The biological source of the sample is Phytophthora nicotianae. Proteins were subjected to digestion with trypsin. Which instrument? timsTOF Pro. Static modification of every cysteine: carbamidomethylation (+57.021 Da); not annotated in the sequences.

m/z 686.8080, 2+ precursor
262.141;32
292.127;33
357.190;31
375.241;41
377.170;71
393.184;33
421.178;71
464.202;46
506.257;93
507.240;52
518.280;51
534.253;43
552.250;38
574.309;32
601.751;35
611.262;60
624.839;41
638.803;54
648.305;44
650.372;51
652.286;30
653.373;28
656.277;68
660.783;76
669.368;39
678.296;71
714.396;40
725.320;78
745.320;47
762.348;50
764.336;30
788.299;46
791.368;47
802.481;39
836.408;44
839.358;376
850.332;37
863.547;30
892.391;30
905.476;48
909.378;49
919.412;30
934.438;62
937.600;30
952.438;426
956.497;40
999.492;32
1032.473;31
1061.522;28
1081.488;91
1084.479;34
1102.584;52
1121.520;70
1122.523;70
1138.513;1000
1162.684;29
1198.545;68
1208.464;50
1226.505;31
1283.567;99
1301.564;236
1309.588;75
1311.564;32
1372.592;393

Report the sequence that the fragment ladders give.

The precursor, m/z 686.8080 with charge state 2+, has neutral mass 1371.601 Da.

y ladder, read from the C-terminal end, beginning with water plus a proton (19.018):
y2 262.141: +243.123 = a gap that may be D + K, or R + S (this step gives no order)
y3 377.170: +115.029 = perhaps D
y4 464.202: +87.032 = S
y5 611.262: +147.060 = F
y6 725.320: +114.058 = N
y7 839.358: +114.038 = N
y8 952.438: +113.080 = L/I
y9 1081.488: +129.050 = E
y10 1138.513: +57.025 = G
y11 1301.564: +163.051 = Y
From the last y ion to the intact peptide (MH+): 71.04 = A

b ions in order from the N-terminus, measured from a proton (1.007):
b? 292.127: +291.120 = a gap that may be Q + Y (this step gives no order)
b? 421.178: +129.051 = E
b? 534.253: +113.075 = L/I
b? 648.305: +114.052 = N
b? 762.348: +114.043 = N
b? 1226.505: +464.157 = a gap of unknown composition
The whole peptide (MH+ - H2O) lies 128.09 above the last b ion, matching K

Across the two ladders, b 1226.505 to the complement of y 262.141: 115.03 = D

From these steps alone: AYGELNNFS[115.029]DK. L stands for leucine or isoleucine, which have the same mass.

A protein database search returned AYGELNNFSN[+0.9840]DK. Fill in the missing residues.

115.029 Da is N[+0.9840], whose residues add up to 115.027.
Whole peptide: calculated 1371.594 Da, measured 1371.601.

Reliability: secure, 99%
Labelled peaks:
262.141 y2
377.170 y3
464.202 y4
611.262 y5
725.320 y6
839.358 y7
952.438 y8
1081.488 y9
1138.513 y10
1301.564 y11
292.127 b3
421.178 b4
534.253 b5
648.305 b6
762.348 b7
1226.505 b11
934.438 y8-H2O
1283.567 y11-H2O
745.320 b7-NH3
892.391 b8-NH3
678.296 precursor-NH3^2